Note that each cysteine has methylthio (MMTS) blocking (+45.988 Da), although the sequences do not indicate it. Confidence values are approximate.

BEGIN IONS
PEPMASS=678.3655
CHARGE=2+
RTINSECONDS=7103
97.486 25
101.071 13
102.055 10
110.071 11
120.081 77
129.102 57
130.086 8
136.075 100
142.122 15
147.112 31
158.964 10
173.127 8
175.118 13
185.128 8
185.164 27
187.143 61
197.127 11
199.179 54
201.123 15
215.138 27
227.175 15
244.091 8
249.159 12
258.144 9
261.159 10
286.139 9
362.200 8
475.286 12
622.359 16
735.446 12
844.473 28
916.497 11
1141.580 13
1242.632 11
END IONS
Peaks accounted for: 147.112 y1 | 362.200 y3 | 475.286 y4 | 622.359 y5 | 735.446 y6 | 1141.580 y9 | 1242.632 y10 | 215.138 b2 | 129.102 y1-H2O | 130.086 y1-NH3 | 197.127 b2-H2O | 187.143 a2 | 261.159 int(LF) | 101.071 imm Q | 120.081 imm F | 136.075 imm Y
Likeliest peptide: LTDYQLFLNTK - high
Formula: C63H98N14O19
Error: +2.3 ppm
Protein match: Sorting assembly machinery 37 kDa subunit (SAM37, P50110)
Residues: 125-135
Order not shown by the fragments: D3-Q5, N9-T10

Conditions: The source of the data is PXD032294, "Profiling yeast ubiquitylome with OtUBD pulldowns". Taxonomy: Saccharomyces cerevisiae. Cleavage enzyme: trypsin. MS instrument: Q Exactive.